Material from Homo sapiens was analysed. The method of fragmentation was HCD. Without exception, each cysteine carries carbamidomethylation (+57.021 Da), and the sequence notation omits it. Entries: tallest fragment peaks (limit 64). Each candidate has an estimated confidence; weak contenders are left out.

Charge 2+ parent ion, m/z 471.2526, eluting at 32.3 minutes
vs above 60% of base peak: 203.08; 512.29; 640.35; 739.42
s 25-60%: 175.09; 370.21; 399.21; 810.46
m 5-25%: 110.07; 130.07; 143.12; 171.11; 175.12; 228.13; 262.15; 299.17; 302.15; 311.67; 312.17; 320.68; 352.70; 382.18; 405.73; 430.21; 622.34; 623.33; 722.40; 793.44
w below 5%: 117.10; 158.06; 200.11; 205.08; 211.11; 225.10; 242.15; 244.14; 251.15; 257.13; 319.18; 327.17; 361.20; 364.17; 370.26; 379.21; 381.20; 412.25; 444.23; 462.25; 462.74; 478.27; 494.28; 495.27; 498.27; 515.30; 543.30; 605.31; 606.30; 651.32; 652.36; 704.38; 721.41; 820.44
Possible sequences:
1. MAVQLHSR - 0.99
Modifications: none
Elemental formula: C39H68N14O11S
Share of listed intensity explained: 92%
From protein: Lysophosphatidic acid receptor 2 (LPAR2, Q9HBW0)
Protein's organism: Homo sapiens
Residues the ladder does not order: none
What each peak is:
y_5 640.35
y_4 512.29
b_2 203.08
y_6 739.42
a_2 175.09
y_3 399.21
y_7 810.46
y_6++ 370.21
y_7++ 405.73
y_2 262.15
y_5-NH3 623.33
b_3 302.15
y_5-NH3++ 312.17
int(VQ) 228.13
y_1 175.12
y_5-H2O++ 311.67
y_5-H2O 622.34
int(AV-CO) 143.12
y_5++ 320.68
int(AVQ) 299.17
y_3-NH3 382.18
b_4 430.21
y_7-NH3 793.44
H immonium 110.07
y_6-NH3 722.40
int(AV) 171.11
int(LH) 251.15
parent-NH3++ 462.74
int(HS) 225.10
y_6-H2O 721.41
parent-H2O++ 462.25
y_3-H2O 381.20
y_4-NH3 495.27
y_4-H2O 494.28
y_2-H2O 244.14
int(QL) 242.15
int(QLH) 379.21
b_5 543.30
int(AVQL) 412.25
a_5 515.30
int(VQLH) 478.27